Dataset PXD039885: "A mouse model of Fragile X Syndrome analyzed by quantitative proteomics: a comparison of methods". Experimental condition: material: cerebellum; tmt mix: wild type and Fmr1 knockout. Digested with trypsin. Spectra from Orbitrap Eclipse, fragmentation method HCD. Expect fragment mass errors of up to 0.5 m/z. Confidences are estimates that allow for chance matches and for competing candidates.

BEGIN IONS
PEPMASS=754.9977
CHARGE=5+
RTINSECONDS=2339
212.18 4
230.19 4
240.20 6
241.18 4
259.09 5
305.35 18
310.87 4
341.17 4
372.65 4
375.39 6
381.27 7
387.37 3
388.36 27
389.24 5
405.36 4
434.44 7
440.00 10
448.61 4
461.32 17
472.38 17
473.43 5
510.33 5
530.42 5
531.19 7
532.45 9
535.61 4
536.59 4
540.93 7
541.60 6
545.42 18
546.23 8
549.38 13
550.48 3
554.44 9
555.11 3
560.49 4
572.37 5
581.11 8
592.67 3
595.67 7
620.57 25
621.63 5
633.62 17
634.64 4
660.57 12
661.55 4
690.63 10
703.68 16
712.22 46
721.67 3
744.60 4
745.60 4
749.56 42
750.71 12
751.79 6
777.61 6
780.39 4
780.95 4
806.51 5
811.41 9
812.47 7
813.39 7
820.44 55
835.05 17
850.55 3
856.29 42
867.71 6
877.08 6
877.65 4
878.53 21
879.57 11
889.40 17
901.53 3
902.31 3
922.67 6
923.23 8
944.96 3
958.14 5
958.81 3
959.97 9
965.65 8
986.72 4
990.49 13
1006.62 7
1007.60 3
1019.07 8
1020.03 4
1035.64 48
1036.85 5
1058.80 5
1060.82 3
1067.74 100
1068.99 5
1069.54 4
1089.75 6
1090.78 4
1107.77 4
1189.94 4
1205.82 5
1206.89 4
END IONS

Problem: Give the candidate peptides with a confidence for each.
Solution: [+304.2071]-EDAEEQTVK[+304.2071]PGPEEAM[+15.9949]SEEGK[+304.2071]VPLSR (prob. 0.99)

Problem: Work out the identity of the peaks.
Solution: 375.39 [y3], 434.44 [b1], 440.00 [b5++], 472.38 [y4], 473.43 [y4 isotope], 549.38 [b2], 550.48 [b2 isotope], 554.44 [y5-NH3 or b7++], 620.57 [b3], 621.63 [b3 isotope], 703.68 [y10++], 749.56 [b4], 750.71 [b4 isotope], 820.44 [b9++], 856.29 [y18+++], 877.08 [y13++], 878.53 [b5], 879.57 [b5 isotope], 986.72 [y6-NH3], 990.49 [y15++], 1006.62 [b6], 1007.60 [b6 isotope], 1060.82 [y7]

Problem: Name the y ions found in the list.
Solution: y3, y4, y7, y10, y13, y15 and y18.

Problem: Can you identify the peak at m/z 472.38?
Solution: Peak at m/z 472.38, assigned y4: the last 4 residues (PLSR), charge 1+.

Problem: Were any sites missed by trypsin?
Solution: The peptide has 1, after K21.

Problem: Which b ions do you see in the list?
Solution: b1, b2, b3, b4, b5, b6 and b9.